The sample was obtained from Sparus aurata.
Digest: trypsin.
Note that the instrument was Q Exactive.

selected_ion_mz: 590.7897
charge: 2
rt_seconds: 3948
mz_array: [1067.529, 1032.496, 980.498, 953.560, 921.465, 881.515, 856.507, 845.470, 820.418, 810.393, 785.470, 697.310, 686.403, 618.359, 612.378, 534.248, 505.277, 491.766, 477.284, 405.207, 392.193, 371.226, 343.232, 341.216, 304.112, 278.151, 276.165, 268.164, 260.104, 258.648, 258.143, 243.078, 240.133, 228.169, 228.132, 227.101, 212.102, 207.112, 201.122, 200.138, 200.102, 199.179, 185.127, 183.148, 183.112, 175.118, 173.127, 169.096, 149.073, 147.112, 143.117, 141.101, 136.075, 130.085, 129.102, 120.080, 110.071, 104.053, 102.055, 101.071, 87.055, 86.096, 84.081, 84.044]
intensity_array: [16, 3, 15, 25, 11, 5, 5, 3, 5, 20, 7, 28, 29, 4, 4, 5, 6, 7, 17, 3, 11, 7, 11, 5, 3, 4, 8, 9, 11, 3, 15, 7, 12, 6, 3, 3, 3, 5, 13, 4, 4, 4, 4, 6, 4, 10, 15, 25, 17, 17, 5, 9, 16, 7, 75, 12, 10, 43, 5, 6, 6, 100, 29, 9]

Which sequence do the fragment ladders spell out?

For the precursor at m/z 590.7897 in charge state 2+, the neutral mass is 1179.565 Da.

y ions read from the C-terminal end; the starting point is water plus a proton (19.018):
y1 147.112: +128.094 = K
y2 278.151: +131.039 = M
y3 392.193: +114.042 = N
y4 505.277: +113.084 = L/I
y5 618.359: +113.082 = L/I
y7 820.418: +202.059 = tentatively A + M, or D + S, order unknown
y8 921.465: +101.047 = T
Remainder from the last y ion to MH+: 259.11 = tentatively C(+57.02) + V, or M + Q, order unknown

Partial sequence: (259.11 Da)T(202.059 Da)LLNMK. L = Leu or Ile.

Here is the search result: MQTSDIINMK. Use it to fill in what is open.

Gap 259.11 -> MQ (259.099)
Gap 202.059 -> SD (202.059)
Whole peptide: calculated 1179.563 Da, measured 1179.565.

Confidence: 0.99
What each peak is:
147.112	y(1)
278.151	y(2)
392.193	y(3)
505.277	y(4)
618.359	y(5)
820.418	y(7)
921.465	y(8)
260.104	b(2)
129.102	y(1)-18
130.085	y(1)-17
1032.496	y(9)-17
243.078	b(2)-17
304.112	int TSD
341.216	int IIN
84.044	Q-17 immonium
84.081	K-17 immonium
86.096	L/I immonium
87.055	N immonium
101.071	Q immonium
104.053	M immonium
Probable second peptide in the scan: ISGLIYEETR/2 at m/z 590.81, with y(1) 175.118, b(2) 201.122, b(3) 258.143, y(2) 276.165, b(4) 371.226, y(3) 405.207, y(4) 534.248, y(5) 697.310, y(6) 810.393, y(8) 980.498, y(9) 1067.529